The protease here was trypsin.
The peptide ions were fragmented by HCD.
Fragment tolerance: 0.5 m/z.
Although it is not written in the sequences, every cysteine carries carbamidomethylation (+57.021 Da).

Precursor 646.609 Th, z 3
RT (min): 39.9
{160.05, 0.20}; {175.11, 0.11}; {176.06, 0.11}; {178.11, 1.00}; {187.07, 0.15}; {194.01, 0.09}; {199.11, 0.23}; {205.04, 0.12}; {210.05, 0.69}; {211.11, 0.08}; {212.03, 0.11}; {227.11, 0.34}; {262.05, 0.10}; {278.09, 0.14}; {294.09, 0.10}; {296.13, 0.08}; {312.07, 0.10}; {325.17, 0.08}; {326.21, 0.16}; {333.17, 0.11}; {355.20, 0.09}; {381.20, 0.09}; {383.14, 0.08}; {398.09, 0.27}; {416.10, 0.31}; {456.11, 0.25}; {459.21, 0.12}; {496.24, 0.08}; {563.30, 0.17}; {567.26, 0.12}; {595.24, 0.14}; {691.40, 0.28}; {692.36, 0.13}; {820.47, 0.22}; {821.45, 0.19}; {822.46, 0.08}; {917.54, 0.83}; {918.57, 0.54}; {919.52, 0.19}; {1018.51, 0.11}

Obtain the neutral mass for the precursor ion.
By the relation M = (m/z − 1.00728) × 3, M is 1936.805 Da.

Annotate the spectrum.
175.11 -> y1, 563.30 -> y4, 595.24 -> b5, 691.40 -> y5, 820.47 -> y6, 917.54 -> y7, 918.57 -> y7 13C, 1018.51 -> y8

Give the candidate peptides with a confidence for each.
VDCGYPEVTPEQCNNR
Estimated probability: 99%